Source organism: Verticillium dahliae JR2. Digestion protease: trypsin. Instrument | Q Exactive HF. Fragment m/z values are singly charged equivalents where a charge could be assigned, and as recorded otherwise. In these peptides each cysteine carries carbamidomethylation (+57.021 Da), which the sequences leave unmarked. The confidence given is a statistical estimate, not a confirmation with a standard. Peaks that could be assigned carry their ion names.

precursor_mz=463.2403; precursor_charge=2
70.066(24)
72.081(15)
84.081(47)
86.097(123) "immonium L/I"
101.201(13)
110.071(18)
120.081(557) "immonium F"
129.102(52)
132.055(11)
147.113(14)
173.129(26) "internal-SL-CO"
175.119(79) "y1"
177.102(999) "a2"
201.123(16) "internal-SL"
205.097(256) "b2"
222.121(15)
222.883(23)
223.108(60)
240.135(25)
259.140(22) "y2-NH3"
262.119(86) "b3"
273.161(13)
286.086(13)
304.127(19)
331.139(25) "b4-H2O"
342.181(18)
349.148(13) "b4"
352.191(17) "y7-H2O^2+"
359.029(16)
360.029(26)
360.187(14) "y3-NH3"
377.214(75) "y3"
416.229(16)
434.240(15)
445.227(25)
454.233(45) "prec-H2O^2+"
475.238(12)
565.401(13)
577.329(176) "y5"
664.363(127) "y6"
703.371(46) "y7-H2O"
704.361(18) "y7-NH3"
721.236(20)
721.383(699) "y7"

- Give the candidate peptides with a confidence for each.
  GFGSLSTTR
Conf.: very strong
Other candidates: n/a

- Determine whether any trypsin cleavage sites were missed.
  No missed cleavages.

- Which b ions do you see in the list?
  b2, b3 and b4.